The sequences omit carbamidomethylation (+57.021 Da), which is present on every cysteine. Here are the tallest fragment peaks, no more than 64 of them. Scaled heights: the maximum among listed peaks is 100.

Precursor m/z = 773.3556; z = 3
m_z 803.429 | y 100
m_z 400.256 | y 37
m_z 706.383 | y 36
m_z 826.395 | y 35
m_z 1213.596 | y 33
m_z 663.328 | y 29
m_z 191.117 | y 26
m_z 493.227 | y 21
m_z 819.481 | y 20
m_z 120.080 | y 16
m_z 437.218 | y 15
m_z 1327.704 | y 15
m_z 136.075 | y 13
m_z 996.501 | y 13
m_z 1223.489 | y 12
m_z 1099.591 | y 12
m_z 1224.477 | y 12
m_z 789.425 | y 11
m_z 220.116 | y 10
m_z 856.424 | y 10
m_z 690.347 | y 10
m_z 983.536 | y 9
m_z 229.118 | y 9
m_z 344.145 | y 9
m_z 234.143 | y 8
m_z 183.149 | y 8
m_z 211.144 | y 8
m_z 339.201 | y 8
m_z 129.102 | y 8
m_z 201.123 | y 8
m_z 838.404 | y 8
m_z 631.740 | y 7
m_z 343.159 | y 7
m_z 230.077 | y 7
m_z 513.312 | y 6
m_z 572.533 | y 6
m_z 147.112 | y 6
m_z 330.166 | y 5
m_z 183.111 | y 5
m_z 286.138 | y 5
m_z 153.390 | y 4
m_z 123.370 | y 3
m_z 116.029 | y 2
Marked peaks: imm(F) at 120.080, y1-H2O+ at 129.102, imm(Y) at 136.075, y1+ at 147.112, b2+ at 230.077, y2+ at 234.143, int DVA at 286.138, b3+ at 343.159, int DLD at 344.145, y5+ at 493.227, y7+ at 663.328, y8+ at 826.395, y10+ at 996.501, b10+ at 1223.489
Top hit: DNLEM[Oxidation]FNDLDVAVYGISGDSK
Posterior probability: 90%
Modifications: oxidation on M5
Elemental formula: C99H152N24O38S
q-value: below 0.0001
Precursor neutral mass: 2317.045 Da
Residues whose order the peaks leave open: D1-N2, E4-D10, A12-V13, G15-I16, S17-D19

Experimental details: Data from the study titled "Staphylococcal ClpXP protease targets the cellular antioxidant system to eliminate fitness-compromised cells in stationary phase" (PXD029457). This sample is of Staphylococcus aureus origin. 100 µg protein reduced (DTT), alkylated (iodoacetamide), trypsin digested, C18 cleaned; 500 ng on 50 cm PepMap C18 nanoLC, 155 min gradient; Orbitrap Fusion Lumos DDA, HCD, MS1 120k, MS2 30k. Digested with trypsin. Which instrument? Orbitrap Fusion Lumos.